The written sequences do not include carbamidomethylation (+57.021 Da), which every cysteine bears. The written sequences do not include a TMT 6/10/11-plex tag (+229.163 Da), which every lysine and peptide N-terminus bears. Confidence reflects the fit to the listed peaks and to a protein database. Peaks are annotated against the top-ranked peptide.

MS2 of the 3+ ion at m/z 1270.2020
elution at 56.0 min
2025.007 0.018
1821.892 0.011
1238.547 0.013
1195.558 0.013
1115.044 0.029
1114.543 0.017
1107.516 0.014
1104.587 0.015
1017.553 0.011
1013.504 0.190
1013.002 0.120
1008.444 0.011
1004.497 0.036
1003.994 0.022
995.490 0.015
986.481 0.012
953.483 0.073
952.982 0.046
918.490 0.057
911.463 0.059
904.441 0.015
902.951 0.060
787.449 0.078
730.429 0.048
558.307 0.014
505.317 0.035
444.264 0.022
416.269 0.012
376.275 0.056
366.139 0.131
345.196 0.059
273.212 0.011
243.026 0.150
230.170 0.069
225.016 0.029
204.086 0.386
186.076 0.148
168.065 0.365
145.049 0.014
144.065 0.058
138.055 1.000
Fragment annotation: HexNAc fragment = 138.055 | HexNAc fragment = 144.065 | HexNAc-2H2O = 168.065 | HexNAc-H2O = 186.076 | HexNAc = 204.086 | intact tag = 230.170 | b1 = 345.196 | HexHexNAc = 366.139 | y1 = 376.275 | a2 = 416.269 | b2 = 444.264 | y2 = 505.317 | b3 = 558.307 | y4 = 730.429 | y5 = 787.449 | b6 = 904.441 | Y0^2 = 911.463 | y6 = 918.490 | Y1^2 = 1013.002 | Y1^2 13C = 1013.504 | y7 = 1017.553 | y8 = 1104.587 | Y2^2 = 1114.543 | Y2^2 13C = 1115.044 | Y3^2 = 1195.558 | Y1 = 2025.007
Candidates: {"DVNCSVMGPQEK plus an N-glycan near 1986 Da; its composition is open, taking the precursor as the M+1 isotope peak": "strong"}

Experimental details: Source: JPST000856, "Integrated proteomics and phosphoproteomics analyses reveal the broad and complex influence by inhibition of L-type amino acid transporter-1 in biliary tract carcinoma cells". The sample analysed here came from Homo sapiens. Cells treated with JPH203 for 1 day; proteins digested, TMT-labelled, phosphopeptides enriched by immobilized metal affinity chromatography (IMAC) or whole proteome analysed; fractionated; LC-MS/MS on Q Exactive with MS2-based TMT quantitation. Recorded for this sample: strain: HuCCT1; material: biliary tract cancer cells; extract: IMAC phosphopeptide enrichment. Enzyme used for proteolysis: trypsin. The experiment used Q Exactive as its mass spectrometer.